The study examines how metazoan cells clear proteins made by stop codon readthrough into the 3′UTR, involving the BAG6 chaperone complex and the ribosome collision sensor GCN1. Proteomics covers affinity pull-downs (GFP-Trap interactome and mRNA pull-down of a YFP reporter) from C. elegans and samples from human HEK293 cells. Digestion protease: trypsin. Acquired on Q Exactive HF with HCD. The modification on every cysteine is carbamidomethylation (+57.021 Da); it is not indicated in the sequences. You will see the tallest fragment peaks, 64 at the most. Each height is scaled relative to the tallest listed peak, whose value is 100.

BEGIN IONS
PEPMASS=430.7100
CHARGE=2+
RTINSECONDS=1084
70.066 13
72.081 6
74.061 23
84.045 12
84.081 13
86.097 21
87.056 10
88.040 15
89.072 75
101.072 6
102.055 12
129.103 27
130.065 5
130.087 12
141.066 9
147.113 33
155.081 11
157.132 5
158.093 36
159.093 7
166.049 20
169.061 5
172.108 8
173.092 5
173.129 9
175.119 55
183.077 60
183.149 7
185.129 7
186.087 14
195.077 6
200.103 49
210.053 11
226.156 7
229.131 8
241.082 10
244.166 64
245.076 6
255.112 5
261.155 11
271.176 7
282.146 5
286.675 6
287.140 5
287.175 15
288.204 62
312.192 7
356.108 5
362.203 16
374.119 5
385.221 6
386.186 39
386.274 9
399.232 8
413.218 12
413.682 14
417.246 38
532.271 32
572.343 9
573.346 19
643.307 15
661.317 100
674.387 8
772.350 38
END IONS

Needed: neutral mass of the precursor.
Taking the proton mass 1.00728 off the m/z and then multiplying by 2 gives 859.405 Da.

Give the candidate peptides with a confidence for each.
AQEDELR
Estimated probability: 0.98

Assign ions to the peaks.
* 661.317 = y5
* 288.204 = y2
* 183.077 = b2-NH3
* 175.119 = y1
* 200.103 = b2
* 386.186 = y6-H2O(2+)
* 772.350 = y6-NH3
* 417.246 = y3
* 158.093 = y1-NH3
* 532.271 = y4
* 86.097 = immonium L/I
* 88.040 = immonium D
* 643.307 = y5-H2O
* 102.055 = immonium E
* 84.045 = immonium E-H2O
* 172.108 = a2
* 399.232 = y3-H2O
* 271.176 = y2-NH3
* 245.076 = internal ED
* 101.072 = immonium Q
* 356.108 = internal EDE-H2O
* 374.119 = internal EDE

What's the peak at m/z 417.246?
m/z 417.246: y3, the last 3 residues (ELR), charge 1+.

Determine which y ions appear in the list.
y1, y2, y3, y4 and y5.